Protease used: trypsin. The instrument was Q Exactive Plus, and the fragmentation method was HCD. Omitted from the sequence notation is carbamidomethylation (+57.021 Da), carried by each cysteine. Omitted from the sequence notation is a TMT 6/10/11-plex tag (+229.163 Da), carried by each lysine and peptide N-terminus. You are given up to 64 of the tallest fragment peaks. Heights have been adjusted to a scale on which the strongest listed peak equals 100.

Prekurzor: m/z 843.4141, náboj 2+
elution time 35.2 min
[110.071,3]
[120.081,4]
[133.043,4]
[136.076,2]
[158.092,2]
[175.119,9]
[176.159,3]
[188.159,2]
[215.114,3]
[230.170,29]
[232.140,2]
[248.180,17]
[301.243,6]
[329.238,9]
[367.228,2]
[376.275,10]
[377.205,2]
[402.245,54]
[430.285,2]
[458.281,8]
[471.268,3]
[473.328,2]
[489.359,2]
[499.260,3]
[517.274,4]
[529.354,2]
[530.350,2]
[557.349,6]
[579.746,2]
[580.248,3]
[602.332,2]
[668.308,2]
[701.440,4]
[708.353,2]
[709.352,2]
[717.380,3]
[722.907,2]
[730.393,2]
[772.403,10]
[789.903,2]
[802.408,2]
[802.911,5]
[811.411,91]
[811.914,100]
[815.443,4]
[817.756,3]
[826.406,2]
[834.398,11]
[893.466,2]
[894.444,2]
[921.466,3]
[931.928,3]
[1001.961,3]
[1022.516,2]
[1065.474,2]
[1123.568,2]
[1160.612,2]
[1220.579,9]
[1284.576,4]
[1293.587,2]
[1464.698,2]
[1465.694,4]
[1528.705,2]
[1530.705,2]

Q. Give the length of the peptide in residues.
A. 13 amino acid residues.

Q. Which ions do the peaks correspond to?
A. [(175.119, "y_1"), (232.140, "y_2"), (402.245, "y_4"), (517.274, "y_5"), (329.238, "b_1"), (458.281, "b_2"), (557.349, "b_3"), (717.380, "b_4"), (921.466, "b_6"), (1022.516, "b_7"), (1284.576, "b_9"), (158.092, "y_1-NH3"), (215.114, "y_2-NH3"), (1065.474, "y_10-CH4SO"), (1293.587, "y_12-CH4SO"), (1220.579, "b_9-CH4SO"), (301.243, "a_1"), (430.285, "a_2"), (529.354, "a_3"), (811.411, "parent-CH4SO++"), (834.398, "parent-H2O++"), (120.081, "F immonium"), (133.043, "C(cam) immonium"), (230.170, "intact tag"), (811.914, "parent-CH4SO++ M+1")]

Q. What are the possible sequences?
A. VEVCGFTM[Oxidation]N[Deamidated]GIGR (firm, 99%)

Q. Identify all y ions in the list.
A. y1, y2, y4 and y5.

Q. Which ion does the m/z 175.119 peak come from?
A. The peak at m/z 175.119 belongs to y_1, i.e. the last residue (R), charge 1+.

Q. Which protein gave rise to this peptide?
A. Cell division ATP-binding protein FtsE (DQK91_04035, A0A6P1ZNH4), residues 68 to 80.